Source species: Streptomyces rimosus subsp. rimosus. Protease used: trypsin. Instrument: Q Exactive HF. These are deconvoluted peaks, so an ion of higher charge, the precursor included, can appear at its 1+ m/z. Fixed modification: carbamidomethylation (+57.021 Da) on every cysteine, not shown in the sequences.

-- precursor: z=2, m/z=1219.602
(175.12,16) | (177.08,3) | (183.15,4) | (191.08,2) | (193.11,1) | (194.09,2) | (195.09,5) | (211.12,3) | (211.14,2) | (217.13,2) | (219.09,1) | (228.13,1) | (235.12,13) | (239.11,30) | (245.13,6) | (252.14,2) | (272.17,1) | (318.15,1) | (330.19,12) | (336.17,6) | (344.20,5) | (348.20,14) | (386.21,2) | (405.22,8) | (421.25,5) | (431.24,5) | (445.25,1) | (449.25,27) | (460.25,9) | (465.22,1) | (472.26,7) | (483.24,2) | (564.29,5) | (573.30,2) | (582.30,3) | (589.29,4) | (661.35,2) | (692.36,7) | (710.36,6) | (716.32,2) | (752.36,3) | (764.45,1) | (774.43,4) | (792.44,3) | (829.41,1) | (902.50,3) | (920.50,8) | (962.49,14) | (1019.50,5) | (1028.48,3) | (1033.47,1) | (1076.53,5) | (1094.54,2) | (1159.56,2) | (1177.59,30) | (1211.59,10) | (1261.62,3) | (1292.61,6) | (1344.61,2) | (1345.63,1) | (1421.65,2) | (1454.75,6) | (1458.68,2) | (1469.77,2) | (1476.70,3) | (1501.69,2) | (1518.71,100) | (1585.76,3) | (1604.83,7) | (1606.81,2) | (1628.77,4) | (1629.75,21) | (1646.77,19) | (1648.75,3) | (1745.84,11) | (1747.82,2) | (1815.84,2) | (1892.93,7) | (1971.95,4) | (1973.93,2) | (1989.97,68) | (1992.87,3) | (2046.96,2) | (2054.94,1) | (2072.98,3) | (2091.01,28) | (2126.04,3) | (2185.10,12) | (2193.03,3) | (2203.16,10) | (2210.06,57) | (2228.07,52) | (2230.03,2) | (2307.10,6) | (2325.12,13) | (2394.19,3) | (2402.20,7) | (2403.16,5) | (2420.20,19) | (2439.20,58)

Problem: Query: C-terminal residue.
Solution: R = arginine.

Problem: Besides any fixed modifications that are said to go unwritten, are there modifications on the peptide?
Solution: Modifications to report: none.

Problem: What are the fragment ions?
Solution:
175.12 → y1+ +R
460.25 → y4+ +AVD
589.29 → y5+ +E
752.36 → y6+ +Y
962.49 → y8+ +PL
1076.53 → y9+ +N
1177.59 → y10+ +T
1292.61 → y11+ +D
1421.65 → y12+ +E
1518.71 → y13+ +P
1646.77 → y14+ +Q
1745.84 → y15+ +V
1989.97 → y17+ +PF
2091.01 → y18+ +T
2228.07 → y19+ +H
2325.12 → y20+ +P
211.14 → b2+ +LP
348.20 → b3+ +H
449.25 → b4+ +T
792.44 → b7+ +PFV
920.50 → b8+ +Q
1261.62 → b11+ +PED
1476.70 → b13+ +TN
1501.69 → y13-NH3+
1629.75 → y14-NH3+
1971.95 → y17-H2O+
2210.06 → y19-H2O+
2307.10 → y20-H2O+
330.19 → b3-H2O+
431.24 → b4-H2O+
774.43 → b7-H2O+
902.50 → b8-H2O+
183.15 → a2+
421.25 → a4+
764.45 → a7+
211.12 → HT-CO internal
217.13 → PF-CO internal
228.13 → VQ internal
235.12 → PH internal
239.11 → HT internal
245.13 → PF internal
318.15 → PHT-H2O internal
336.17 → PHT internal
344.20 → PFV internal
445.25 → TPFV internal
472.26 → PFVQ internal
483.24 → HTPF internal

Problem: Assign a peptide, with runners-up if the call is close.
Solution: LPHTPFVQPEDTNPLYEAVDR
Confidence in the match: 99%

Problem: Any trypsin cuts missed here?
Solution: It has none.

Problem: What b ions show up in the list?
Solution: b2, b3, b4, b7, b8, b11 and b13.

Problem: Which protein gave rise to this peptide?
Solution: 2OG-Fe dioxygenase family protein (SRIMR7_09500, A0ABY3YYJ8), residues 96 to 116.